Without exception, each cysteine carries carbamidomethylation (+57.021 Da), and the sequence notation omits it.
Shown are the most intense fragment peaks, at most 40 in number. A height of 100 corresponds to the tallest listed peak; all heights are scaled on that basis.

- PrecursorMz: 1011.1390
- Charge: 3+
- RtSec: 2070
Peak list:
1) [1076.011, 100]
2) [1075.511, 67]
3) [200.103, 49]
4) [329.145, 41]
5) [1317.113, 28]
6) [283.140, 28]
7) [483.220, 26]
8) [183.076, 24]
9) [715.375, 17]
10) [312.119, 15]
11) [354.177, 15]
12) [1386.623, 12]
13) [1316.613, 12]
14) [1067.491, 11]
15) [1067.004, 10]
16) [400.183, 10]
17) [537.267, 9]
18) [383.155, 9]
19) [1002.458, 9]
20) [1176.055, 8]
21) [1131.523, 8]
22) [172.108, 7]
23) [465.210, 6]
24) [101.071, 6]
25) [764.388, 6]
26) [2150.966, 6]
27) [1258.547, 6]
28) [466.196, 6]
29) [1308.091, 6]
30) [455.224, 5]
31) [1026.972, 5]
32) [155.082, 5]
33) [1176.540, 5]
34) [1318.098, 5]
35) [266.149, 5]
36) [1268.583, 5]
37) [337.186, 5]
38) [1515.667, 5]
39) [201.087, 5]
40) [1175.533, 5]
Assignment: AQEAPGQAEPPAAAEVQGAGNENEPREADK - fairly high
Theoretical neutral mass: 3030.3915 Da | Matched intensity: 87% | Backbone bonds with an ion: 9 of 29 | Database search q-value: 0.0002 | From protein: Na(+)/H(+) exchange regulatory cofactor NHE-RF1 (NHERF1, O14745) | Protein's organism: Homo sapiens | Order taken from the database: A1-Q2, P5-Q7, A8-E9, P11-Q17, G18-A19, G20-E24, P25-K30
Peak labels:
* 101.071 = immonium Q
* 155.082 = internal-PG
* 172.108 = a2
* 183.076 = b2-NH3
* 200.103 = b2
* 201.087 = internal-EA
* 266.149 = internal-PPA
* 283.140 = internal-PGQ
* 312.119 = b3-NH3
* 329.145 = b3
* 337.186 = internal-PPAA
* 354.177 = internal-APGQ
* 383.155 = b4-NH3
* 400.183 = b4
* 483.220 = internal-PGQAE
* 537.267 = internal-PPAAAE
* 715.375 = y6
* 1026.972 = y20²⁺
* 1067.004 = y21-NH3²⁺
* 1075.511 = y21²⁺
* 1076.011 = y21²⁺+i
* 1131.523 = y22-NH3²⁺
* 1175.533 = y23²⁺
* 1258.547 = y11
* 1308.091 = y26-NH3²⁺
* 1316.613 = y26²⁺
* 1317.113 = y26²⁺+i
* 1386.623 = y13

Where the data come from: The sample under study is from Homo sapiens. The sample: run type: fraction series; material: kidney cortex biopsy, pooled; fraction: gel slice 14. The enzyme used for digestion was trypsin. The peptides were measured on Q Exactive HF.